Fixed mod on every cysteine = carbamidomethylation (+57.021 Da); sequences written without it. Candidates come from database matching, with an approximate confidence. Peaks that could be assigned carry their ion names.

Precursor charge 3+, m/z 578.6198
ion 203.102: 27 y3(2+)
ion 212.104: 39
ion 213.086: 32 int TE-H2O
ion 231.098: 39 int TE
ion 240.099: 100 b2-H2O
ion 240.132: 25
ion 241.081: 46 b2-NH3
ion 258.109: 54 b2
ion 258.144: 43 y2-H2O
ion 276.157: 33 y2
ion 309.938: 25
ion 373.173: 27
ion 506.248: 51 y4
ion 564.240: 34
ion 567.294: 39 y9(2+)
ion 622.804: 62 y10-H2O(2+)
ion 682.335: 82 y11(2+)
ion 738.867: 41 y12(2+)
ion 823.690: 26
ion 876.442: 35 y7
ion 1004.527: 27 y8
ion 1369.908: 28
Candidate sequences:
- EQITEEKEQITEEK [high, 99%]
Precursor error: +0.5 ppm; Bond coverage: 8 of 13

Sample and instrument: The sample: organism: Plasmodium falciparum; strain: NF54; extract: streptavidin pull-down of biotinylated proteins; method: nanoLC-MS/MS Orbitrap Exploris 480 DDA positive mode. The digest was prepared with trypsin. Spectra were acquired by HCD fragmentation.